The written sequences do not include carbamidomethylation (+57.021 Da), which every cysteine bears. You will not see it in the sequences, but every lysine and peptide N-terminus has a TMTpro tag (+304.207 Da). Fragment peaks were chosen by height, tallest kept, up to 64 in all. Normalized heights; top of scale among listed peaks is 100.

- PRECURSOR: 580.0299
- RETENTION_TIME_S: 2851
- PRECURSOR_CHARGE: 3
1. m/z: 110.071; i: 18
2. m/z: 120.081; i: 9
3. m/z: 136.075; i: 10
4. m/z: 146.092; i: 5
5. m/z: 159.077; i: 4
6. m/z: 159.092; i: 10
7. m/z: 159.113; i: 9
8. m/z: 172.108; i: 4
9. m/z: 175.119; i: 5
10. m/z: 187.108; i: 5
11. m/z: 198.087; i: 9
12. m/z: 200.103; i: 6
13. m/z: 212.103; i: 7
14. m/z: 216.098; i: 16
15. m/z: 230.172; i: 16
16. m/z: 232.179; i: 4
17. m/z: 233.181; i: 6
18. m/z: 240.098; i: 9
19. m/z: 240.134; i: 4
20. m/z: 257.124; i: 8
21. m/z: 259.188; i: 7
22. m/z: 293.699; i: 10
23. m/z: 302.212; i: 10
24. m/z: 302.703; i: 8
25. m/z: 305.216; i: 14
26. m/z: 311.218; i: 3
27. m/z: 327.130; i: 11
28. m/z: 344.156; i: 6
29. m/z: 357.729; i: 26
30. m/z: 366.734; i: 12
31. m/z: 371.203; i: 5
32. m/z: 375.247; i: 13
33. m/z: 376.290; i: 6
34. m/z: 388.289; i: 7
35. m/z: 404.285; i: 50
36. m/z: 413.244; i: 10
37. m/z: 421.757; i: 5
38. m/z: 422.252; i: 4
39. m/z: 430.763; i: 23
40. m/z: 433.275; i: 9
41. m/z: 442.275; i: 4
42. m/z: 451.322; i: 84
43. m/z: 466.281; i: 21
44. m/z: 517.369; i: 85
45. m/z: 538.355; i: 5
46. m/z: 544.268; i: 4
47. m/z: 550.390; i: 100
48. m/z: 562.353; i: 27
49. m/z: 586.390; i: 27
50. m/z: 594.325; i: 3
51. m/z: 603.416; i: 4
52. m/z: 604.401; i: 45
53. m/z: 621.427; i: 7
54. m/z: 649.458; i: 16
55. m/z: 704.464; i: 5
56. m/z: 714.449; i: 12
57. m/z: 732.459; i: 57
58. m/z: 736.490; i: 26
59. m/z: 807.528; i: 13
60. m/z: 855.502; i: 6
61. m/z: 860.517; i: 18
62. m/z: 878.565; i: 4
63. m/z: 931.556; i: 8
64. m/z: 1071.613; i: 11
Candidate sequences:
#1 VLSQQAASVVK - 99%
Modifications: only the fixed ones; Formula: C65[13C]14H138N16[15N]4O22; Monoisotopic mass: 1737.0646 Da; Precursor mass error: +1.9 ppm; Intensity explained: 65%; Backbone bonds with an ion: 10 of 10; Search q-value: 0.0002; Protein match: Adenylosuccinate lyase (ADSL, P30566); Taxon: Homo sapiens
Annotated peaks:
  550.390 y2
  517.369 b2
  451.322 y1
  732.459 b4
  404.285 b1
  604.401 b3
  586.390 b3-H2O
  736.490 y4
  860.517 b5
  216.098 int. SQ
  649.458 y3
  305.216 whole tag
  807.528 y5
  714.449 b4-H2O
  1071.613 b8-H2O
  159.113 int. SV-CO
  198.087 int. SQ-H2O
  257.124 int. QQ
  931.556 b6
  376.290 a1
  200.103 int. QA
  344.156 int. SQQ
  704.464 a4
  187.108 int. SV
  878.565 y6
  172.108 int. QA-CO
  159.077 int. AS

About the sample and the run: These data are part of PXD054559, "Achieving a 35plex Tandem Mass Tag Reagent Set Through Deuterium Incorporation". The sample comes from Homo sapiens. Recorded for this sample: material: cells. Digested with trypsin. Fragmented using HCD.